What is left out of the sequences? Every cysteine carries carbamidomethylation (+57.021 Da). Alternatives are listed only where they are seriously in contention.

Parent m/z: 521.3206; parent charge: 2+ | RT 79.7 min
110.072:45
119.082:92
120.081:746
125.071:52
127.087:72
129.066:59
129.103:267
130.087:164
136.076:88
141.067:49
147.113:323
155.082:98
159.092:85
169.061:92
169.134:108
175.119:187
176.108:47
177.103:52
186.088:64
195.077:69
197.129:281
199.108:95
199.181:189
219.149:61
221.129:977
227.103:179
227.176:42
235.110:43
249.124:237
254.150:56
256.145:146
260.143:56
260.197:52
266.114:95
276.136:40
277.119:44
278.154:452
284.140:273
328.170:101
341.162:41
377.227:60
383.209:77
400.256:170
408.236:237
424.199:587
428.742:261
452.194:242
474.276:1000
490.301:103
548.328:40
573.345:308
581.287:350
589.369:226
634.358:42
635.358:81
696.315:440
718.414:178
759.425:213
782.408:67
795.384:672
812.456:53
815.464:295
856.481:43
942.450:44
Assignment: LLPEVTLTR
Reliability: 90%
Mods: none | Molecular formula: C47H84N12O14 | Calculated mass: 1040.6230 Da | Precursor mass error: +3.5 ppm | Matched intensity: 12% | Cleavages seen: 5 of 8 | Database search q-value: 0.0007
Peaks accounted for:
175.119,y1 +R
490.301,y4 +TLT
589.369,y5 +V
718.414,y6 +E
815.464,y7 +P
408.236,y7^2+
227.176,b2 +LL
199.181,a2
Another precursor seems to contribute: TFVDFQMR (2+), giving b2 249.124, y4 581.287, y5 696.315, y6 795.384, y7 942.450

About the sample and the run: The sample was prepared from Bombyx mori. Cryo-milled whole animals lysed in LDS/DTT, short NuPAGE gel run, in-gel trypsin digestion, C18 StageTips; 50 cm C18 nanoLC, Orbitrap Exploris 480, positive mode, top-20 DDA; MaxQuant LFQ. Sample conditions: material: whole animal; time: pupa, day 3 post-pupation; stage: pupa. The peptides come from proteins digested with trypsin. MS2 spectra: HCD, acquired on Orbitrap Exploris 480.